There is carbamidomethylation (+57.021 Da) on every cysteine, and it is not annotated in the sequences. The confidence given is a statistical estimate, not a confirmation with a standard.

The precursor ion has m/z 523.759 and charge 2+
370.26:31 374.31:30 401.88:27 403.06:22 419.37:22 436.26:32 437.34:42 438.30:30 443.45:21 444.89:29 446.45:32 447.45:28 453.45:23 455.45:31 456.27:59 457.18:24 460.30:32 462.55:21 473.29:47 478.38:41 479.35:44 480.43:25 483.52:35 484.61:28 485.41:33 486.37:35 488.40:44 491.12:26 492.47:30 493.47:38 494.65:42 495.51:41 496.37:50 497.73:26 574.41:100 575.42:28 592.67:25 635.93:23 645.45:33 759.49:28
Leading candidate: ASENAAEQVK (99%)
Mods: none; Explained intensity: 25%; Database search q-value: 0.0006; Taxon: Trypanosoma cruzi; Residues whose order the peaks leave open: A6-E7, Q8-K10
Fragment assignments:
m/z 574.41: y5
m/z 473.29: b5
m/z 488.40: y9²⁺
m/z 645.45: y6
m/z 374.31: y3
m/z 444.89: y8²⁺
m/z 575.42: y5+i
m/z 759.49: y7

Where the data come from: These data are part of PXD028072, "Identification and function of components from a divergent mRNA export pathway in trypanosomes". The analysed material came from Trypanosoma cruzi Dm28c. The sample was digested using trypsin. Acquisition instrument: LTQ Orbitrap XL ETD. Fragment m/z values are accurate only to about 0.5.